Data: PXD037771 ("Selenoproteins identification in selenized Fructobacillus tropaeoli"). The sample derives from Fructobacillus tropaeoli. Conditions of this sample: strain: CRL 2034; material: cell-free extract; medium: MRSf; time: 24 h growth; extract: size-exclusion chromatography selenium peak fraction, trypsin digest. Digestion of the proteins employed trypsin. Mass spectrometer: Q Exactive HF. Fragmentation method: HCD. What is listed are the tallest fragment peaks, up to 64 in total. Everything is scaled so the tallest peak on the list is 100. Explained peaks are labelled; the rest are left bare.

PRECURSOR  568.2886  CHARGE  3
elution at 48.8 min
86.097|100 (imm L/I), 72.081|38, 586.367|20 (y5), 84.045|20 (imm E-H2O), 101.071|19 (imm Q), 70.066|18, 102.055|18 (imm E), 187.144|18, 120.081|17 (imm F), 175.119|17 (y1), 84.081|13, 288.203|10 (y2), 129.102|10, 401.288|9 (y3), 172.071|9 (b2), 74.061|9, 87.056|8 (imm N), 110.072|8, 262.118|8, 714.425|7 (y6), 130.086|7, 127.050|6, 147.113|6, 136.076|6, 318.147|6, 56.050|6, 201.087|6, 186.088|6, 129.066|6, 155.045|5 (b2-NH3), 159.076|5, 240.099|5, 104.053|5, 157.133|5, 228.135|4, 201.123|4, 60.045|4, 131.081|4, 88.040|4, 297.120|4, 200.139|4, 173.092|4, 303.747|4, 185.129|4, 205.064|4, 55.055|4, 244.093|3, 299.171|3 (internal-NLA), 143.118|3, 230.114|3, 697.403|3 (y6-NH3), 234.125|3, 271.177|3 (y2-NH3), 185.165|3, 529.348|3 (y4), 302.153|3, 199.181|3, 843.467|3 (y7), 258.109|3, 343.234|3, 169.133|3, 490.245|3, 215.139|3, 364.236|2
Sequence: GNENFNLAEQGQILR [firm]
Modifications: none
Formula: C72H115N23O25
Calculated mass: 1701.8434 Da
Mass error: +0.3 ppm
Matched intensity: 49%
Cleavages seen: 8 of 14
Measured neutral mass: 1701.844 Da
Residues the ladder does not order: G1-N2, E3-A8